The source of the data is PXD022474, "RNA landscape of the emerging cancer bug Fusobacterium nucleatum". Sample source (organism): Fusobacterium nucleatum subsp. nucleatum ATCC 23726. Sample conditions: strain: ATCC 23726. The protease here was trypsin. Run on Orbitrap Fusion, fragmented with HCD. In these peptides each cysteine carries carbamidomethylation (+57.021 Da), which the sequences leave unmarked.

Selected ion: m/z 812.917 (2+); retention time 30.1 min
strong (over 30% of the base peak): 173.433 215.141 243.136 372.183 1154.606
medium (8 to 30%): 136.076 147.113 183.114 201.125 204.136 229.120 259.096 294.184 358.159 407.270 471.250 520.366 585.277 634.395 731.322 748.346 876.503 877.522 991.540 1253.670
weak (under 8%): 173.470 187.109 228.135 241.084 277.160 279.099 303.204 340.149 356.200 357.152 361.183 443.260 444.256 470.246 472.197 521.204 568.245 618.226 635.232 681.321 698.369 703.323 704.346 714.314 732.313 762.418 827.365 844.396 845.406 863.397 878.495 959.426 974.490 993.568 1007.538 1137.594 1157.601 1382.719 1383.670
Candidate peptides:
1. LEEVYDNQNIIFK | firm, 99%
Modified residues: none
Formula: C74H113N17O24
Intensity explained: 67%
Cleavages seen: 10 of 12
Protein match: MORN repeat protein (HMPREF0397_0213, D5RAH8)
Protein positions: 211-223
Measured neutral mass: 1623.819 Da
Ion assignments: 136.076: imm(Y), 147.113: y(1), 201.125: int(EV-CO), 215.141: a(2), 228.135: int(NI), 229.120: int(EV), 241.084: int(EE-H2O), 243.136: b(2), 259.096: int(EE), 277.160: y(2)-NH3, 279.099: int(YD), 294.184: y(2), 356.200: int(QNI), 372.183: b(3), 407.270: y(3), 471.250: b(4), 521.204: int(YDNQ), 634.395: y(5), 731.322: b(6)-H2O, 863.397: b(7), 876.503: y(7), 974.490: y(8)-NH3, 991.540: y(8), 1154.606: y(9), 1253.670: y(10), 1382.719: y(11)